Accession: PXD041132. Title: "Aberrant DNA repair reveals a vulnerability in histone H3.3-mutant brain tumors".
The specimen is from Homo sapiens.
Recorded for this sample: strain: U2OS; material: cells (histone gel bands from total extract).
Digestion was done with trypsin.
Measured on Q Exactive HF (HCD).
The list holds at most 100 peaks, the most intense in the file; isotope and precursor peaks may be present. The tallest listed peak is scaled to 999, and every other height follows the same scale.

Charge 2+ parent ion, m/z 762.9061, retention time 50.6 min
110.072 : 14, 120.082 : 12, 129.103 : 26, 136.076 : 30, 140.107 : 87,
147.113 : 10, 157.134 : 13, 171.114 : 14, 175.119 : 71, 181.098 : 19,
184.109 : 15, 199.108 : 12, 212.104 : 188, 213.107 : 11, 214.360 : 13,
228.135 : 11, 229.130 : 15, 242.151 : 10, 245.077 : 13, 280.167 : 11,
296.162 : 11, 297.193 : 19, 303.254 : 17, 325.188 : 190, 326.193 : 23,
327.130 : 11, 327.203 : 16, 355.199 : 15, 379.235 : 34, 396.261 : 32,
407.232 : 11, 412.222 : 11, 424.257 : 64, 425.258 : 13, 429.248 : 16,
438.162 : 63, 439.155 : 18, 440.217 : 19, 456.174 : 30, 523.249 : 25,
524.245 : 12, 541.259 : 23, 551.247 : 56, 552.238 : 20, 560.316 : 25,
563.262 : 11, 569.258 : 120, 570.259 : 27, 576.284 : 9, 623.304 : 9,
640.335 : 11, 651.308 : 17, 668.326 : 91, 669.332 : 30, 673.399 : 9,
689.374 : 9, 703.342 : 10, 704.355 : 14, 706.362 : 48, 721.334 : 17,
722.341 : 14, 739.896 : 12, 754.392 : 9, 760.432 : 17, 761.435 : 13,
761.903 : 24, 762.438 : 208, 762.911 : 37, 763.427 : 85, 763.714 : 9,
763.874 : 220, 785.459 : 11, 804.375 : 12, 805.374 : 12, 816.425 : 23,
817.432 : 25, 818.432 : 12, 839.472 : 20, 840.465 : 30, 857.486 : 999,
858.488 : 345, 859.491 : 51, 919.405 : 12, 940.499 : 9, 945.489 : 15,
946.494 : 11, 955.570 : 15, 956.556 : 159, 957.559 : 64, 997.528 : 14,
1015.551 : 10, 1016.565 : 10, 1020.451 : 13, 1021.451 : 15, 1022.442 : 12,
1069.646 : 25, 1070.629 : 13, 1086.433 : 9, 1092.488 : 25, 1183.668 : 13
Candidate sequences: {"EDPNLVPSISNK[+56.0262]R": 0.90}
PTMs: propionylation on K12; Elemental formula: C65H109N19O23; Calculated mass: 1523.7944 Da; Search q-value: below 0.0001; Protein's organism: Homo sapiens; Observed mass: 1523.798 Da; Order not shown by the fragments: E1-D2, P3-N4, S10-K12
Labelled peaks:
175.119	y1+
184.109	internal PN-CO
212.104	internal PN
213.107	internal PN iso1
228.135	internal NL
245.077	b2+
325.188	internal PNL
326.193	internal PNL iso1
327.130	internal DPN
327.203	internal NLV
424.257	internal PNLV
425.258	internal PNLV iso1
429.248	y7++
438.162	b4-H2O+
440.217	internal DPNL
456.174	b4+
541.259	a5+
551.247	b5-H2O+
560.316	y4+
569.258	b5+
570.259	b5+ iso1
640.335	a6+
668.326	b6+
669.332	b6+ iso1
673.399	y5+
689.374	y12-H2O++
754.392	precursor-NH3++
760.432	y6+
761.435	y6+ iso1
762.911	precursor++
839.472	y7-H2O+
840.465	y7-NH3+
857.486	y7+
858.488	y7+ iso1
859.491	y7+ iso2
956.556	y8+
957.559	y8+ iso1
1069.646	y9+